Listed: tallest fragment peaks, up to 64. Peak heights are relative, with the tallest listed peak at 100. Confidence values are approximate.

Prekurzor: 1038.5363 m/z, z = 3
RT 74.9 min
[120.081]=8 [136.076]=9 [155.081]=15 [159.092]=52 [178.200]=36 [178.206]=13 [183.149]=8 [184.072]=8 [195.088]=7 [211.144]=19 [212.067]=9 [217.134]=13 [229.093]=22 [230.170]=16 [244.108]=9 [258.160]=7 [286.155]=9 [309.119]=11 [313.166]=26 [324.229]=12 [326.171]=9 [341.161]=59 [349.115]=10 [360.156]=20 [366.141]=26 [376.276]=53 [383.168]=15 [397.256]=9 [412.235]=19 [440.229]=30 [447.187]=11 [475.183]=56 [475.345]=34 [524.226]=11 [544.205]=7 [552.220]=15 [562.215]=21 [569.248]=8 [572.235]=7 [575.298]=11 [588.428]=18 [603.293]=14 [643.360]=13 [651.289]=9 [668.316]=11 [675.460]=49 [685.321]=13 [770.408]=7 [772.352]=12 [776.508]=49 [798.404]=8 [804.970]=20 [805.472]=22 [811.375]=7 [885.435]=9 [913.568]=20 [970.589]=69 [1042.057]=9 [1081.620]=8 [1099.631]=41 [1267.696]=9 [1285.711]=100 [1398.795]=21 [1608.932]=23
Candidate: NNPGWVYISPFDDPLIWEGHTSLVK[TMT6plex] (firm)
PTMs: a TMT 6/10/11-plex tag on K25; Elemental formula: C144[13C]4H214N33[15N]O40; Mass error: +0.3 ppm; Protein: L-serine dehydratase/L-threonine deaminase (Sds, Q8VBT2); Protein positions: 126-150; Residues whose order the peaks leave open: P3-G4, Y7-S9, P10-D13, P14-L15
Peak identities: y9 = 1285.71, y7 = 970.59, int. PGW = 341.16, int. PFDD = 475.18, y1 = 376.28, immonium W = 159.09, y5 = 776.51, y4 = 675.46, y8 = 1099.63, y2 = 475.35, int. PGWV = 440.23, b4-NH3 = 366.14, y12 = 1608.93, b2 = 229.09, y12^2 iso1 = 805.47, y10 = 1398.80, int. PFD = 360.16, y6 = 913.57, y12^2 = 804.97, int. PL = 211.14, y3 = 588.43, intact tag = 230.17, b5-NH3 = 552.22, b4 = 383.17, int. PG = 155.08, int. PGWVY = 603.29, y9^2 = 643.36, int. PFDDPL = 685.32, int. PLI = 324.23, int. SPFD = 447.19, b6 = 668.32, b3-NH3 = 309.12, b2-NH3 = 212.07, immonium Y = 136.08, int. WV = 286.16, y9-H2O = 1267.70, int. GW = 244.11, y16^2 = 1042.06, int. DPL = 326.17, b6-NH3 = 651.29, immonium F = 120.08, int. PL-CO = 183.15, b5 = 569.25, y8-H2O = 1081.62, int. GH = 195.09, int. PFDDP = 572.24, int. WV-CO = 258.16

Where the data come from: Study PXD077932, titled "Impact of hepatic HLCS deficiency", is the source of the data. This sample is of Mus musculus origin. Enzyme used for proteolysis: trypsin. Data were collected with HCD fragmentation on Orbitrap Fusion Lumos.